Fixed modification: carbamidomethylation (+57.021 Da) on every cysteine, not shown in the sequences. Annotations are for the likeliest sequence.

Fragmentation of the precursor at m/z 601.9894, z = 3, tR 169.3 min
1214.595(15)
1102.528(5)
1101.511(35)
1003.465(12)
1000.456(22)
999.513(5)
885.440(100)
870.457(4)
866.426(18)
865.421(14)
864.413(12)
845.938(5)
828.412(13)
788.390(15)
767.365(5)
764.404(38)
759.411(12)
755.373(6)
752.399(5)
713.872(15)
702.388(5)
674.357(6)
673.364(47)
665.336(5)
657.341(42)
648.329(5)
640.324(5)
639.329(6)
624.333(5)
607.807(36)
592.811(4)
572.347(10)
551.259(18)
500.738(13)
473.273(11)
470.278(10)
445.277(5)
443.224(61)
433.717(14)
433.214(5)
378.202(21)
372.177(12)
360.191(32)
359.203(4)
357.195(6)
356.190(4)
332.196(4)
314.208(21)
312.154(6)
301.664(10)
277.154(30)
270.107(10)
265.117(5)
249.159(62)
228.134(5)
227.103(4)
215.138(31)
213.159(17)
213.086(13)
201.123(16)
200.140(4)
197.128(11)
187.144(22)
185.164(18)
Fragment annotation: 301.664 (y5²⁺) | 673.364 (y6 +A) | 788.390 (y7 +D) | 885.440 (y8 +P) | 443.224 (y8²⁺) | 1000.456 (y9 +D) | 500.738 (y9²⁺) | 1101.511 (y10 +T) | 551.259 (y10²⁺) | 1214.595 (y11 +L) | 607.807 (y11²⁺) | 657.341 (y12²⁺ +V) | 713.872 (y13²⁺ +L) | 764.404 (y14²⁺ +T) | 845.938 (y15²⁺ +Y) | 277.154 (b2 +LY) | 378.202 (b3 +T) | 648.329 (y12-H2O²⁺) | 360.191 (b3-H2O) | 473.273 (b4-H2O) | 572.347 (b5-H2O) | 249.159 (a2) | 185.164 (internal LV-CO) | 187.144 (internal TL-CO) | 197.128 (internal TL-H2O) | 213.086 (internal DP) | 213.159 (internal LV) | 215.138 (internal TL) | 265.117 (internal YT) | 314.208 (internal TLV)
Rank 1: LYTLVLTDPDAPSRKD
Match confidence: near certain, 99%
Runners-up: none
PTMs: none
Molecular formula: C80H130N20O27
Precursor mass error: +2.7 ppm
Backbone bonds with an ion: 11 of 15
Organism: Homo sapiens
Observed mass: 1802.946 Da

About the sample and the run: The analysed material came from Homo sapiens. The technique used to fragment the peptides was HCD.